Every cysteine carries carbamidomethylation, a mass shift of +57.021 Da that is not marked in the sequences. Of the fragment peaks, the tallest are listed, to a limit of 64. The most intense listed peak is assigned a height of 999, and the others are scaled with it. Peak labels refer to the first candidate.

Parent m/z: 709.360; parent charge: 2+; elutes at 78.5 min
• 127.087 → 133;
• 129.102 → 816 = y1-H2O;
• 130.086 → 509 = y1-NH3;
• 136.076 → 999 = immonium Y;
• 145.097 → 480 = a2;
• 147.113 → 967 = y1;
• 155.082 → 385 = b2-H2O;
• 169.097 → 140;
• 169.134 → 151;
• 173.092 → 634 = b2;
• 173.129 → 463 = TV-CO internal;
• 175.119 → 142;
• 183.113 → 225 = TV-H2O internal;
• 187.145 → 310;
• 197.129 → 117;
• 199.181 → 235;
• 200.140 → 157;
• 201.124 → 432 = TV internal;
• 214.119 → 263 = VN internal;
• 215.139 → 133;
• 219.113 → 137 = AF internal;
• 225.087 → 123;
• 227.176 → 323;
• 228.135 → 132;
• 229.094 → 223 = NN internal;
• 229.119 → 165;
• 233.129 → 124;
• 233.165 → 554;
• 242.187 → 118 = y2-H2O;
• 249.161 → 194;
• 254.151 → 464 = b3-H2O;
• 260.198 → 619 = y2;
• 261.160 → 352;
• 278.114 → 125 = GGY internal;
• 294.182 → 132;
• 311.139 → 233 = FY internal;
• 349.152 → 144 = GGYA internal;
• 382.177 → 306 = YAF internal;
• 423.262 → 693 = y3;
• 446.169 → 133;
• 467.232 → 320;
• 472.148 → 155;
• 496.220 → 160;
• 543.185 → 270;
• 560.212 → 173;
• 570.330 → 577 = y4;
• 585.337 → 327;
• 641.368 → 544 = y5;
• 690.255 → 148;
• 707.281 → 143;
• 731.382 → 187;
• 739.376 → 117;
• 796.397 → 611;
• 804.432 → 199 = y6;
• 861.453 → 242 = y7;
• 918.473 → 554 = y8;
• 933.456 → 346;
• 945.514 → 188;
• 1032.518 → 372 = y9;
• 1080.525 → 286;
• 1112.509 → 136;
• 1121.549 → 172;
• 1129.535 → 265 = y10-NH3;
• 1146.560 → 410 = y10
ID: ATVNNGGYAFYLK
Confidence in the match: 99%
Share of listed intensity explained: 62% | Cleavages seen: 11 of 12 | Protein: Autotransporter beta-domain protein (HMPREF0397_1159, D5RD74) | Protein positions: 832-844 | Organism: Fusobacterium nucleatum | Measured neutral mass: 1416.705 Da | Residues the ladder does not order: A1-T2

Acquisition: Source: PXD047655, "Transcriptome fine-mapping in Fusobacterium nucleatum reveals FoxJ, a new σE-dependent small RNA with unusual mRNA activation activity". Biological source: Fusobacterium nucleatum subsp. nucleatum ATCC 23726. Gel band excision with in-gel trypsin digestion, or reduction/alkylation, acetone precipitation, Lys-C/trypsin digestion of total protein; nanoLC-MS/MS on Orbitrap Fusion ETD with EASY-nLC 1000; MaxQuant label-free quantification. Enzymatic digestion was performed using trypsin. The peptide ions were fragmented by HCD; the mass spectrometer was Orbitrap Fusion.